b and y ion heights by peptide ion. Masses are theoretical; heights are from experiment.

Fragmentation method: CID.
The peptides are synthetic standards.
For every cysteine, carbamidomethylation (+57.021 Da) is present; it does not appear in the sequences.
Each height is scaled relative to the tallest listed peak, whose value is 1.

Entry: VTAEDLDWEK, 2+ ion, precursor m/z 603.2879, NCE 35
201.123;0.14 "b2"
276.155;0.02 "y2"
401.203;0.06 "b4"
462.235;0.10 "y3"
503.230;0.12 "y8²⁺"
516.230;0.06 "b5"
553.754;0.11 "y9²⁺"
577.262;0.16 "y4"
629.314;0.05 "b6"
690.346;0.12 "y5"
744.341;0.07 "b7"
805.373;0.30 "y6"
930.420;0.04 "b8"
934.415;0.24 "y7"
1005.452;1.00 "y8"
1059.463;0.06 "b9"
1106.500;0.12 "y9"

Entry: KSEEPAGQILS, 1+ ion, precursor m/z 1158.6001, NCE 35
474.219;0.02 "b4"
571.272;0.01 "b5"
642.309;0.06 "b6"
685.388;0.34 "y7"
699.331;0.07 "b7"
814.430;0.06 "y8"
827.389;0.20 "b8"
940.473;0.52 "b9"
943.473;0.02 "y9"
1030.505;0.04 "y10"
1053.557;1.00 "b10"

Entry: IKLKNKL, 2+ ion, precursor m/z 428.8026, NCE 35
242.186;0.21 "b2"
260.197;0.02 "y2"
355.270;0.11 "b3"
363.255;0.41 "b6²⁺"
372.261;0.74 "y6²⁺"
374.240;0.09 "y3"
483.365;0.04 "b4"
502.335;0.14 "y4"
597.408;0.08 "b5"
615.419;1.00 "y5"
725.503;0.05 "b6"
743.514;0.11 "y6"

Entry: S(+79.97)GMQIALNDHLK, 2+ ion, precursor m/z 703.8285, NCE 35
225.027;0.02 "b2"
260.197;0.06 "y2"
356.068;0.17 "b3"
370.208;0.02 "y6²⁺"
397.256;0.10 "y3"
405.727;0.02 "y7²⁺"
462.269;0.03 "y8²⁺"
484.126;0.23 "b4"
512.283;0.13 "y4"
526.298;0.61 "y9²⁺"
574.234;0.05 "b10²⁺"
591.819;0.20 "y10²⁺"
597.210;0.29 "b5"
620.329;0.28 "y11²⁺"
626.326;0.45 "y5"
630.776;0.06 "b11²⁺"
668.247;0.13 "b6"
739.410;0.40 "y6"
781.331;0.02 "b7"
810.447;1.00 "y7"
895.374;0.03 "b8"
923.531;0.40 "y8"
1010.401;0.03 "b9"
1051.589;0.31 "y9"
1147.460;0.07 "b10"
1260.544;0.11 "b11"

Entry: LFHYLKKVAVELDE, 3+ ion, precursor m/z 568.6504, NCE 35
261.160;0.02 "b2"
263.087;0.07 "y2"
376.171;0.02 "y3"
398.219;0.03 "b3"
465.782;0.02 "b7²⁺"
505.214;0.02 "y4"
515.316;0.02 "b8²⁺"
550.834;0.18 "b9²⁺"
561.282;0.01 "b4"
600.369;0.11 "b10²⁺"
653.866;0.01 "y11²⁺"
664.890;0.14 "b11²⁺"
674.366;0.02 "b5"
675.320;0.02 "y6"
721.432;0.41 "b12²⁺"
722.396;0.30 "y12²⁺"
774.388;0.03 "y7"
778.945;1.00 "b13²⁺"
795.930;0.02 "y13²⁺"
802.461;0.01 "b6"

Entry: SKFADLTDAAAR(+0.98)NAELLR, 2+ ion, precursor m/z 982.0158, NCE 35
288.203;0.03 "y2"
363.203;0.05 "b3"
401.287;0.19 "y3"
434.240;0.06 "b4"
507.788;0.01 "y9²⁺"
530.330;0.19 "y4"
549.267;0.40 "b5"
601.367;0.09 "y5"
624.815;0.09 "b12²⁺"
662.351;0.24 "b6"
681.836;0.04 "b13²⁺"
715.410;0.69 "y6"
763.398;0.30 "b7"
800.918;0.02 "y15²⁺"
872.495;0.34 "y7"
878.425;1.00 "b8"
894.960;0.09 "b17²⁺"
938.500;0.32 "y17²⁺"
943.532;0.61 "y8"
949.463;0.68 "b9"
1014.569;0.48 "y9"
1020.500;0.59 "b10"
1085.606;0.85 "y10"
1091.537;0.37 "b11"
1200.633;0.36 "y11"
1248.622;0.13 "b12"
1301.681;0.39 "y12"
1362.665;0.09 "b13"
1414.765;0.30 "y13"
1433.702;0.09 "b14"
1529.792;0.05 "y14"
1562.745;0.11 "b15"
1600.829;0.10 "y15"
1675.829;0.02 "b16"
1747.897;0.02 "y16"
1788.913;0.12 "b17"

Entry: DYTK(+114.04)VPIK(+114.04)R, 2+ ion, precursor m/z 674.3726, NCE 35
279.098;0.01 "b2"
380.145;0.02 "b3"
417.257;0.04 "y2"
484.804;0.07 "y6²⁺"
530.341;0.01 "y3"
535.327;0.24 "y7²⁺"
616.859;0.07 "y8²⁺"
622.283;0.08 "b4"
627.394;1.00 "y4"
721.352;0.27 "b5"
726.462;0.29 "y5"
931.488;0.02 "b7"
968.600;0.04 "y6"
1069.648;0.01 "y7"
1173.626;0.05 "b8"

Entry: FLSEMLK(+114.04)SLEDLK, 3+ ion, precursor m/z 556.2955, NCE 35
260.197;0.11 "y2"
261.160;0.14 "b2"
348.192;0.02 "b3"
352.695;0.01 "y6²⁺"
375.224;0.02 "y3"
473.764;0.13 "y7²⁺"
477.234;0.02 "b4"
482.252;0.05 "b7²⁺"
504.266;0.13 "y4"
525.768;0.03 "b8²⁺"
530.306;0.12 "y8²⁺"
582.310;0.02 "b9²⁺"
595.826;0.07 "y9²⁺"
608.275;0.03 "b5"
617.350;0.07 "y5"
646.831;0.04 "b10²⁺"
660.347;0.05 "y10²⁺"
703.863;0.93 "y11²⁺"
704.383;1.00 "y6"
721.359;0.06 "b6"
760.887;0.13 "b12²⁺"
946.520;0.02 "y7"
963.497;0.03 "b7"

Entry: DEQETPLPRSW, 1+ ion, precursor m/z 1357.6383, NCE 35
545.283;0.05 "y4"
603.226;0.01 "b5"
755.420;0.11 "y6"
856.468;0.40 "y7"
985.510;0.02 "y8"
1066.516;0.07 "b9"
1113.569;0.33 "y9"
1153.548;0.06 "b10"
1242.611;1.00 "y10"

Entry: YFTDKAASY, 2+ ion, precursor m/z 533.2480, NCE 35
182.081;0.56 "y1"
269.113;0.17 "y2"
311.139;0.27 "b2"
328.158;0.01 "b5²⁺"
363.676;0.03 "b6²⁺"
399.195;0.03 "b7²⁺"
411.187;0.05 "y4"
412.187;0.08 "b3"
442.711;1.00 "b8²⁺"
451.716;0.47 "y8²⁺"
527.214;0.04 "b4"
539.282;0.03 "y5"
654.309;0.05 "y6"
655.309;0.04 "b5"
726.346;0.03 "b6"
755.357;0.60 "y7"
797.383;0.15 "b7"
884.415;0.49 "b8"
902.425;0.12 "y8"

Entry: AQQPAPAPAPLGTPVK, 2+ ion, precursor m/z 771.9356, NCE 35
328.162;0.19 "b3"
343.234;0.06 "y3"
391.742;0.02 "y8²⁺"
425.214;0.02 "b4"
440.269;0.04 "y9²⁺"
444.282;0.03 "y4"
496.251;0.15 "b5"
501.303;0.03 "y5"
524.313;0.09 "y11²⁺"
559.832;0.09 "y12²⁺"
608.358;0.21 "y13²⁺"
614.387;0.02 "y6"
664.341;0.18 "b7"
672.388;0.47 "y14²⁺"
711.440;0.10 "y7"
736.417;0.07 "y15²⁺"
761.394;0.03 "b8"
782.477;0.01 "y8"
832.431;0.06 "b9"
879.530;0.29 "y9"
950.567;0.02 "y10"
1042.568;0.03 "b11"
1047.620;0.63 "y11"
1118.657;0.06 "y12"
1200.637;0.08 "b13"
1215.710;1.00 "y13"
1297.690;0.02 "b14"
1343.768;0.03 "y14"
1396.758;0.03 "b15"

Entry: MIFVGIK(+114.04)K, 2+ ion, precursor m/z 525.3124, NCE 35
245.132;0.32 "b2"
389.251;0.13 "y2"
392.200;0.31 "b3"
403.250;0.23 "y6²⁺"
452.260;0.11 "b7²⁺"
459.792;0.14 "y7²⁺"
491.269;0.19 "b4"
502.335;0.19 "y3"
548.290;0.07 "b5"
559.356;0.75 "y4"
658.425;0.38 "y5"
661.374;0.06 "b6"
805.493;1.00 "y6"
903.512;0.06 "b7"
918.577;0.04 "y7"

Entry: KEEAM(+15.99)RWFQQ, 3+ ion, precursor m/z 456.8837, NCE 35
147.076;0.13 "y1"
258.145;0.09 "b2"
275.135;0.03 "y2"
303.134;0.07 "b5²⁺"
381.184;0.06 "b6²⁺"
422.203;0.01 "y3"
474.224;0.13 "b7²⁺"
547.758;0.40 "b8²⁺"
556.253;0.04 "y8²⁺"
611.787;1.00 "b9²⁺"
620.774;0.07 "y9²⁺"

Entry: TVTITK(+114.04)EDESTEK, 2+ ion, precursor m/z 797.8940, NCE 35
302.171;0.05 "b3"
377.203;0.04 "y3"
415.255;0.02 "b4"
464.235;0.11 "y4"
516.303;0.03 "b5"
540.246;0.03 "y8²⁺"
590.770;0.29 "y9²⁺"
593.278;0.12 "y5"
647.312;0.16 "y10²⁺"
697.836;1.00 "y11²⁺"
708.305;0.14 "y6"
747.370;0.02 "y12²⁺"
758.441;0.09 "b6"
837.347;0.28 "y7"
887.483;0.04 "b7"
1002.510;0.08 "b8"
1079.485;0.26 "y8"
1131.553;0.07 "b9"
1180.533;0.47 "y9"
1218.585;0.02 "b10"
1293.617;0.09 "y10"
1319.633;0.02 "b11"
1394.665;0.12 "y11"
1448.675;0.04 "b12"